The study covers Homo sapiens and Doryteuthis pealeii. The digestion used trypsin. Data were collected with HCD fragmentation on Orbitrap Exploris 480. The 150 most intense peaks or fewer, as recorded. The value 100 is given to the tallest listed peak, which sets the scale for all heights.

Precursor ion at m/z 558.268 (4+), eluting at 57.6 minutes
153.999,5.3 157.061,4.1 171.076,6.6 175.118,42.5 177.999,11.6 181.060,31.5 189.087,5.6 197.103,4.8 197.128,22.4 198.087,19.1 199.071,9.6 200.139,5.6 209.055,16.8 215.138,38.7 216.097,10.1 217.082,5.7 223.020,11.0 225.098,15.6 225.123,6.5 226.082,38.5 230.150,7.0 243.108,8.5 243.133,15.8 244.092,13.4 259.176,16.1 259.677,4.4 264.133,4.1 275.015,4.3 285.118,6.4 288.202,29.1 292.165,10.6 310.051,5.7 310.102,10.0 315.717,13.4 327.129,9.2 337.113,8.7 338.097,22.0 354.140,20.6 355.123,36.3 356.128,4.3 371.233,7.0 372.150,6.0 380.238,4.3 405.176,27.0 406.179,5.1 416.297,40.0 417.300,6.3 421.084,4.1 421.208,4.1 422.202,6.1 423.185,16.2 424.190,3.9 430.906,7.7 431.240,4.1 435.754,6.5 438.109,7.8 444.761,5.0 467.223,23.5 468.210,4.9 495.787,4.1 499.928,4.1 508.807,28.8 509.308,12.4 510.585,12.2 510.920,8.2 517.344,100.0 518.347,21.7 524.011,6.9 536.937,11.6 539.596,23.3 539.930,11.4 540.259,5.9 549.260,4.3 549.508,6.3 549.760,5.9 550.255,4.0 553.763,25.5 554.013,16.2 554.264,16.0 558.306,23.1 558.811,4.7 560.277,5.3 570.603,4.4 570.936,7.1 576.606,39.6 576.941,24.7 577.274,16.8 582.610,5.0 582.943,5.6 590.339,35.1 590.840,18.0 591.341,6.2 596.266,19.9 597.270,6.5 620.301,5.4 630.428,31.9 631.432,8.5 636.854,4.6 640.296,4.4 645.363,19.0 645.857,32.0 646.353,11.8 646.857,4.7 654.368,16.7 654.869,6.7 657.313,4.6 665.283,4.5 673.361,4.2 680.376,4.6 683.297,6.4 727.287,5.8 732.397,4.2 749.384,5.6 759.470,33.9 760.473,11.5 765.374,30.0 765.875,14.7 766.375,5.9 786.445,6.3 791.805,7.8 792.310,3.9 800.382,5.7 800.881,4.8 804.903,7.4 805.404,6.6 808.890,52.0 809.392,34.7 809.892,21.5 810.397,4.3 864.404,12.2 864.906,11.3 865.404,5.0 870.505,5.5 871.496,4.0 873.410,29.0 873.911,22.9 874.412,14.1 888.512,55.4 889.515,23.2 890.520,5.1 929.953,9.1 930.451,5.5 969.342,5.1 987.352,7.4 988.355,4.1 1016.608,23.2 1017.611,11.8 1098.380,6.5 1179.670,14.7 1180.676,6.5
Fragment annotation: y1 175.118, internal ES-28 189.087, internal IT-18 197.128, internal ES-18 199.071, y3-17(2+) 200.139, internal IT 215.138, internal NE-28 216.097, internal ES 217.082, b2-18 225.098, internal EL-18 225.123, b2-17 226.082, internal TK 230.150, b2 243.108, internal EL 243.133, internal NE 244.092, y4(2+) 259.176, y4(2+) M+1 259.677, y2 288.202, internal YK 292.165, internal SC(+119.00) 310.051, y5(2+) 315.717, b3-18 354.140, b3-17 355.123, b3-17 M+1 356.128, y6-18(2+) 371.233, b3 372.150, y6(2+) 380.238, y3 416.297, y3 M+1 417.300, internal YKE 421.208, y7-18(2+) 435.754, internal SC(+119.00)Q 438.109, y7(2+) 444.761, b4-18 467.223, b4-17 468.210, y8(2+) 508.807, y8(2+) M+1 509.308, y11(3+) 510.585, y11(3+) M+1 510.920, y4 517.344, y4 M+1 518.347, y12(3+) 539.596, y12(3+) M+1 539.930, precursor-18(4+) 553.763, precursor-17(4+) 554.013, precursor-17(4+) M+1 554.264, y13(3+) 582.610, y13(3+) M+1 582.943, y9(2+) 590.339, y9(2+) M+1 590.840, y9(2+) M+2 591.341, b5-18 596.266, b5-18 M+1 597.270, y14(3+) 620.301, y5 630.428, y5 M+1 631.432, y10-18(2+) 645.363, y10-17(2+) 645.857, y10(2+) 654.368, y10(2+) M+1 654.869, b6-18 683.297, b11-18(2+) 727.287, y6 759.470, y6 M+1 760.473, y11(2+) 765.374, y11(2+) M+1 765.875, y11(2+) M+2 766.375, b12-18(2+) 791.805, b12-18(2+) M+1 792.310, y12-17(2+) 800.382, y12-17(2+) M+1 800.881, y12(2+) 808.890, y12(2+) M+1 809.392, y12(2+) M+2 809.892, y12(2+) M+3 810.397, y13-18(2+) 864.404, y13-18(2+) M+1 864.906, y13-18(2+) M+2 865.404, y7-18 870.505, y13(2+) 873.410, y13(2+) M+1 873.911, y13(2+) M+2 874.412, y7 888.512, y7 M+1 889.515, y7 M+2 890.520, y14(2+) 929.953, y14(2+) M+1 930.451, y8 1016.608, y8 M+1 1017.611, y9 1179.670, y9 M+1 1180.676
Putative IDs:
1. QNELESC(+119.00)QYKEEITKLR, good, 90%
Mods: cysteinylation on C7; Calculated mass: 2229.0406 Da; Matched intensity: 74%; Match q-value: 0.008; Measured neutral mass: 2229.043 Da; Residues the ladder does not order: Q1-N2